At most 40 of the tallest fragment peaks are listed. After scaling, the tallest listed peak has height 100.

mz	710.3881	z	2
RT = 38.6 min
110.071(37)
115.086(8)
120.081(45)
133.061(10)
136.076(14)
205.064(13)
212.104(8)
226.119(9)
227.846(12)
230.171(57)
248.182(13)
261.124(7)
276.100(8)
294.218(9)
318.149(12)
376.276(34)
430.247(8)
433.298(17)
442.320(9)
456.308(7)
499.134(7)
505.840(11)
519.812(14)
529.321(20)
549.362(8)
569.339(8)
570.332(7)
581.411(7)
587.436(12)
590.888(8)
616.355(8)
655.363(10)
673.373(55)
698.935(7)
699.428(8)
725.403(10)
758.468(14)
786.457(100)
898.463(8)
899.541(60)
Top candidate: [+229.1629]-EAVSGLLIM[+15.9949]GAGG
Assignment confidence: 99%
Formula: C58[13C]4H107N14[15N]O20S; Mass error: -1.8 ppm; Share of listed intensity explained: 49%; From protein: Amyloid beta precursor like protein 1 (APLP1, P51693); Observed mass: 1418.762 Da; Cleavage: one end was not made by the enzyme
What each peak is:
| m/z | ion |
|---|---|
| 786.457 | b6 |
| 899.541 | b7 |
| 230.171 | intact tag |
| 673.373 | b5 |
| 529.321 | b3 |
| 318.149 | internal IM[+15.9949]G |
| 655.363 | b5-H2O |
| 133.061 | y2 |
| 616.355 | b4 |
| 430.247 | b2 |
| 276.100 | internal M[+15.9949]GA |
| 261.124 | y4 |

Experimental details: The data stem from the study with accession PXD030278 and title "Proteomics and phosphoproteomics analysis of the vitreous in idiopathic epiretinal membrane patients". The sample comes from Homo sapiens. The study characterizes the vitreous proteome and phosphoproteome of patients with idiopathic epiretinal membrane, compared with patients with idiopathic macular hole as controls, to find fibrosis-related biomarkers and therapeutic targets. Samples were TMT-labelled and pooled, with parallel reaction monitoring used for verification. Proteolysis was carried out with trypsin. Tandem mass spectra were obtained on Orbitrap Exploris 480 by means of HCD fragmentation.